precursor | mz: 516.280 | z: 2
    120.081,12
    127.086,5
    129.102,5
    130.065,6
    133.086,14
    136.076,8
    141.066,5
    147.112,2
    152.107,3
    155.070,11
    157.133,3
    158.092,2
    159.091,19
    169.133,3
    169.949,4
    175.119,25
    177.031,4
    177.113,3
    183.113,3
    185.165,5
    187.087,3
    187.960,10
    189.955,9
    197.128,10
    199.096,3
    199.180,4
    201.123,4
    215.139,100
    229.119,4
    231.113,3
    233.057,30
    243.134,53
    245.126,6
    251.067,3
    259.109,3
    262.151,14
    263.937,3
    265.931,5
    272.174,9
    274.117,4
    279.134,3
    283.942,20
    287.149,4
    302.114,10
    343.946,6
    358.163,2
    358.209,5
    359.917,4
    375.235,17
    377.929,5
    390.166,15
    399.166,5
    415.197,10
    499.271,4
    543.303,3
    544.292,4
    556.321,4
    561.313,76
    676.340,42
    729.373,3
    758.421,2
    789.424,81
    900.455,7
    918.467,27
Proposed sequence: LELDWISR
Posterior probability: 99%
Could also be: none in contention
Mods: none
Share of listed intensity explained: 66%
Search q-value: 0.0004
Taxon: Salpingoeca rosetta
Residues the ladder does not order: none
Identified fragments:
    120.081,12 n/a
    127.086,5 n/a
    129.102,5 n/a
    130.065,6 n/a
    133.086,14 n/a
    136.076,8 n/a
    141.066,5 n/a
    147.112,2 n/a
    152.107,3 n/a
    155.070,11 n/a
    157.133,3 n/a
    158.092,2 y1-NH3
    159.091,19 W immonium
    169.133,3 n/a
    169.949,4 n/a
    175.119,25 y1
    177.031,4 n/a
    177.113,3 n/a
    183.113,3 int(IS-H2O)
    185.165,5 n/a
    187.087,3 n/a
    187.960,10 n/a
    189.955,9 n/a
    197.128,10 n/a
    199.096,3 n/a
    199.180,4 n/a
    201.123,4 int(IS)
    215.139,100 a2
    229.119,4 int(LD)
    231.113,3 n/a
    233.057,30 n/a
    243.134,53 b2
    245.126,6 y2-NH3
    251.067,3 n/a
    259.109,3 n/a
    262.151,14 y2
    263.937,3 n/a
    265.931,5 n/a
    272.174,9 n/a
    274.117,4 int(DW-CO)
    279.134,3 n/a
    283.942,20 n/a
    287.149,4 n/a
    302.114,10 int(DW)
    343.946,6 n/a
    358.163,2 int(ELD)
    358.209,5 y3-NH3
    359.917,4 n/a
    375.235,17 y3
    377.929,5 n/a
    390.166,15 n/a
    399.166,5 n/a
    415.197,10 int(LDW)
    499.271,4 n/a
    543.303,3 y4-H2O
    544.292,4 y4-NH3
    556.321,4 n/a
    561.313,76 y4
    676.340,42 y5
    729.373,3 n/a
    758.421,2 n/a
    789.424,81 y6
    900.455,7 y7-H2O
    918.467,27 y7

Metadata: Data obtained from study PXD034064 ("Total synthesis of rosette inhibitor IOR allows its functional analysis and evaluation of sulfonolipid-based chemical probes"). Proteolysis was carried out with trypsin.